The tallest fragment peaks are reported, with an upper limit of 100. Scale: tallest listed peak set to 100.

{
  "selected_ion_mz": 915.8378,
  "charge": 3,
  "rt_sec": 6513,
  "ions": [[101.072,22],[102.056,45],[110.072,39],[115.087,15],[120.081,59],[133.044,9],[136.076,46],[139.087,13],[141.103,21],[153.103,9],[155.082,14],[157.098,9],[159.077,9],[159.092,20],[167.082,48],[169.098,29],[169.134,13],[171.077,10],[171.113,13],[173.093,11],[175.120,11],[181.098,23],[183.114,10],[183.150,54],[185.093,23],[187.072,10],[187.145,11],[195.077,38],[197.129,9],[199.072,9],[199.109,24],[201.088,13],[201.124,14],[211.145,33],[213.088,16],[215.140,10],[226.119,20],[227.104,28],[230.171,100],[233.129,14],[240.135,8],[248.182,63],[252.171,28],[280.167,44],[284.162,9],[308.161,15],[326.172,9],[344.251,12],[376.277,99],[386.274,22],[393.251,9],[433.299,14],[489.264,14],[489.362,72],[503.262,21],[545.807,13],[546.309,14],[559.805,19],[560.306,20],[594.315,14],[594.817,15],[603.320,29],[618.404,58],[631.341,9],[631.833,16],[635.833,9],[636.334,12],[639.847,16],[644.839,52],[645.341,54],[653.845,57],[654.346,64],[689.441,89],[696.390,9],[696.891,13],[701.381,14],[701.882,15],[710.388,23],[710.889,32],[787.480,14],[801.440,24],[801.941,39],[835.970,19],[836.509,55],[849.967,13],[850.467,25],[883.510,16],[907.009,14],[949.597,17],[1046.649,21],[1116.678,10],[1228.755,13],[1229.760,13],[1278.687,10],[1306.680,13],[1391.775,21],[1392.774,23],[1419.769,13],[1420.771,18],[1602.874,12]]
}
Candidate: [TMT6plex]-RPFSQC[Carbamidomethyl]LSTIIS[Phospho]PLFAELK[TMT6plex] - 99%
Formula: C117[13C]8H204N27[15N]2O35PS
Theoretical neutral mass: 2744.4742 Da
Mass error: +6.3 ppm
Cleavages seen: 13 of 18
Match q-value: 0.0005
Taxon: Mus musculus
Order not fixed by the main ion series: P2-C6, I11-S12
Labelled peaks: imm Q = 101.072, imm E = 102.056, imm F = 120.081, imm C(cam) = 133.044, intact tag = 230.171, y(1)+ = 376.277, b(1)+ = 386.274, y(2)+ = 489.362, b(6)++ = 503.262, b(7)++ = 559.805, b(7)++ 13C = 560.306, b(8)-H2O++ = 594.315, b(8)-H2O++ 13C = 594.817, b(8)++ = 603.320, y(3)+ = 618.404, b(9)-H2O++ = 644.839, b(9)-H2O++ 13C = 645.341, b(9)++ = 653.845, b(9)++ 13C = 654.346, y(4)+ = 689.441, b(10)-H2O++ = 701.381, b(10)-H2O++ 13C = 701.882, b(10)++ = 710.388, b(10)++ 13C = 710.889, b(12)-H3PO4++ = 801.440, b(12)-H3PO4++ 13C = 801.941, y(5)+ = 836.509, b(13)-H3PO4++ = 849.967, b(13)-H3PO4++ 13C = 850.467, y(6)+ = 949.597, y(7)+ = 1046.649, y(9)-H3PO4+ = 1228.755, y(9)-H3PO4+ 13C = 1229.760, a(9)+ = 1278.687, b(9)+ = 1306.680, a(10)+ = 1391.775, a(10)+ 13C = 1392.774, b(10)+ = 1419.769, b(10)+ 13C = 1420.771

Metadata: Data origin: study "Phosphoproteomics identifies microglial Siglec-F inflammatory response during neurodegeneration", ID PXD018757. In terms of species, the sample is from Mus musculus. Sample conditions: method: TMT labelled, phosphopeptide enrichment, LC-MS/MS. The protein sample was treated with trypsin for digestion. Peptide fragmentation: HCD.